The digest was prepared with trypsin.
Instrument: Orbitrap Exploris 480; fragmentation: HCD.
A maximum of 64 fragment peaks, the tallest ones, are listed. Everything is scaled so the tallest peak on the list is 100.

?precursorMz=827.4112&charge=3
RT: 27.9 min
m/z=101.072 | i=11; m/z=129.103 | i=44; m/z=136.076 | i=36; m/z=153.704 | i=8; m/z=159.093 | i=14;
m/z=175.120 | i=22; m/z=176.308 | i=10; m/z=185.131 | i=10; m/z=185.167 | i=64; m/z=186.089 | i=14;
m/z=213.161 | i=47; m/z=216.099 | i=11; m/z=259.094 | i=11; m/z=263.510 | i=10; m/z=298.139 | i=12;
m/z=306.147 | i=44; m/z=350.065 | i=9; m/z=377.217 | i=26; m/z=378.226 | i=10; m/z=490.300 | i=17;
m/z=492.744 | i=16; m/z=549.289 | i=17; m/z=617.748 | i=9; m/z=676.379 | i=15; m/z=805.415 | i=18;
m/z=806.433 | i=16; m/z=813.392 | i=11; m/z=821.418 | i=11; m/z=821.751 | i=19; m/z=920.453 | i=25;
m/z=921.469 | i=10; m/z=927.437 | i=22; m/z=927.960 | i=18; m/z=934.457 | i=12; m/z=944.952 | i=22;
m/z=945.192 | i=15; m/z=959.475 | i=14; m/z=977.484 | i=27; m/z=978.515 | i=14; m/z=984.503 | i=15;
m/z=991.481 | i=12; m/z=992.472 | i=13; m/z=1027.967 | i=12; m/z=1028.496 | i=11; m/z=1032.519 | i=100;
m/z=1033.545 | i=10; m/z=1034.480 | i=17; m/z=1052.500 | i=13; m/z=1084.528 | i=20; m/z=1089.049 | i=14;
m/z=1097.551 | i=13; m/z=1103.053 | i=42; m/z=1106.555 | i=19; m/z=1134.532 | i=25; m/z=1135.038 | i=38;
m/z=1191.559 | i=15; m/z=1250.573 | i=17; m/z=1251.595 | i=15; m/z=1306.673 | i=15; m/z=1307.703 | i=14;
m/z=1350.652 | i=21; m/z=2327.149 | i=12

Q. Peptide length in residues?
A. 21 residues in total.

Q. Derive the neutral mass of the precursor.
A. 2479.212 Da, where the mass equals 3 times (m/z − 1.00728).

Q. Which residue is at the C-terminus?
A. Arginine (R)

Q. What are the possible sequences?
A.
1. VLTNADLEKM[Oxidation]VDTNDEWITTR [secure, 99%]

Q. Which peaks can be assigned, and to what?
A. 185.167 a2, 213.161 b2, 1135.038 y19(2+) M+1, 377.217 y3, 920.453 y7, 1134.532 y19(2+), 175.120 y1, 821.751 p-H2O(3+) M+1, 805.415 y6, 490.300 y4, 1250.573 y10, 1034.480 y8, 676.379 y5, 159.093 imm W, 959.475 y16-CH4SO(2+), 1052.500 b18(2+), 991.481 y16(2+), 821.418 p-H2O(3+)

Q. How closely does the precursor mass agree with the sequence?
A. The calculated value is m/z 827.4040, and the resulting error is +8.7 ppm.

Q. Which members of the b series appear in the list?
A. b2 and b18.